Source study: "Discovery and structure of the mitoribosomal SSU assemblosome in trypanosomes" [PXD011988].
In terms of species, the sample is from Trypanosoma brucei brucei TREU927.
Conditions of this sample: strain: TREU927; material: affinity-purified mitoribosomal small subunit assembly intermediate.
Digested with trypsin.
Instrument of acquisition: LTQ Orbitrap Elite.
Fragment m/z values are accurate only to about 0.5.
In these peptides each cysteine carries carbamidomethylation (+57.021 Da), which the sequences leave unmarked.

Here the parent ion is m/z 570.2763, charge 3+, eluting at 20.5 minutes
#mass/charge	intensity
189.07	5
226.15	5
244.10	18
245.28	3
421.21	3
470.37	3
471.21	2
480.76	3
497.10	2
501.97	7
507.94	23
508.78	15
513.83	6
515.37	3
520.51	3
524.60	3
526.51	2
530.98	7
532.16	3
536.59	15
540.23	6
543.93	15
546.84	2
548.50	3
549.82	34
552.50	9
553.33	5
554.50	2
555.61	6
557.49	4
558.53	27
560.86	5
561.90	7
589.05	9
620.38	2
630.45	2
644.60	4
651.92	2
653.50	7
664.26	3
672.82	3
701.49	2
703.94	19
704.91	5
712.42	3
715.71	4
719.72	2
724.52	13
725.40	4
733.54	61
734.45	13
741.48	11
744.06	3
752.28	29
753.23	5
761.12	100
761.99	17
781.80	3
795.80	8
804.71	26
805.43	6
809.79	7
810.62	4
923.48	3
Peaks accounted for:
* 244.10 = y2 +PK
* 664.26 = y5 +KYE
* 520.51 = y8^2+ +FLD
* 589.05 = y9^2+ +H
* 703.94 = y11^2+ +TE
* 761.12 = y12^2+ +N
* 507.94 = y12^3+
* 804.71 = y13^2+ +S
* 189.07 = b2 +TS
* 733.54 = b12^2+
* 724.52 = b12-H2O^2+
* 536.59 = y13^3+ or y4
Sequences that fit:
- TSNTEHFLDKYEPK, almost certain
Modified residues: none | Share of listed intensity explained: 46% | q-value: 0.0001 | Organism: Trypanosoma brucei | Neutral mass: 1707.807 Da